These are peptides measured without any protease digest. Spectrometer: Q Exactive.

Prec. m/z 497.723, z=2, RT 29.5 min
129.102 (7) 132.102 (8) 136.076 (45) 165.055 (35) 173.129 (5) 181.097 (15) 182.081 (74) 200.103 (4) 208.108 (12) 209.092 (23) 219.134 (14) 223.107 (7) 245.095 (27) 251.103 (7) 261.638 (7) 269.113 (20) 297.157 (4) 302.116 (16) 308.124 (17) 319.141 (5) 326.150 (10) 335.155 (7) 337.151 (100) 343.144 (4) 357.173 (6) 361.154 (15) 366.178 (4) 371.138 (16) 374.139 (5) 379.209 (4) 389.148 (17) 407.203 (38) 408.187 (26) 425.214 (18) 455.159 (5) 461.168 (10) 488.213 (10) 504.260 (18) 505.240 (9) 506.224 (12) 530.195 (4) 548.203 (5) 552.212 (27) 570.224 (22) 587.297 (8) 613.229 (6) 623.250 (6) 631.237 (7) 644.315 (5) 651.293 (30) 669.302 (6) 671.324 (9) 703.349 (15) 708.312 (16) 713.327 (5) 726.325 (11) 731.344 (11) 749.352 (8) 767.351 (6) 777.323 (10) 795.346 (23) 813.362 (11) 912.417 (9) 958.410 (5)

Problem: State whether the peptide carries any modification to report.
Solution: Yes: oxidation on M6.

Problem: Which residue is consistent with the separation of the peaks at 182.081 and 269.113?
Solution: The two peaks differ by 87.032; this matches serine (S), residue mass 87.032.

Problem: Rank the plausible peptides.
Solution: QPQAPM(ox)GSY
How sure: 0.99

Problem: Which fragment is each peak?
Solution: [(136.076, "imm(Y)"), (182.081, "y1"), (200.103, "int QA"), (208.108, "b2-H2O"), (209.092, "b2-NH3"), (245.095, "int PM(ox)"), (251.103, "y2-H2O"), (269.113, "y2"), (297.157, "int PQA"), (302.116, "int PM(ox)G"), (308.124, "y3-H2O"), (337.151, "b3-NH3"), (389.148, "int PM(ox)GS"), (407.203, "b4-H2O"), (408.187, "b4-NH3"), (425.214, "b4"), (455.159, "y4-H2O"), (504.260, "b5-H2O"), (505.240, "b5-NH3"), (506.224, "y5-CH4SO"), (552.212, "y5-H2O"), (570.224, "y5"), (623.250, "y6-H2O"), (651.293, "b6-H2O"), (669.302, "b6"), (708.312, "b7-H2O"), (726.325, "b7"), (749.352, "b8-CH4SO"), (795.346, "b8-H2O"), (813.362, "b8")]

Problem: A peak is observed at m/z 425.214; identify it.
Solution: m/z 425.214 is labelled b4, which refers to the first 4 residues (QPQA), charge 1+.

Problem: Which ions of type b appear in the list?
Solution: b4, b6, b7 and b8.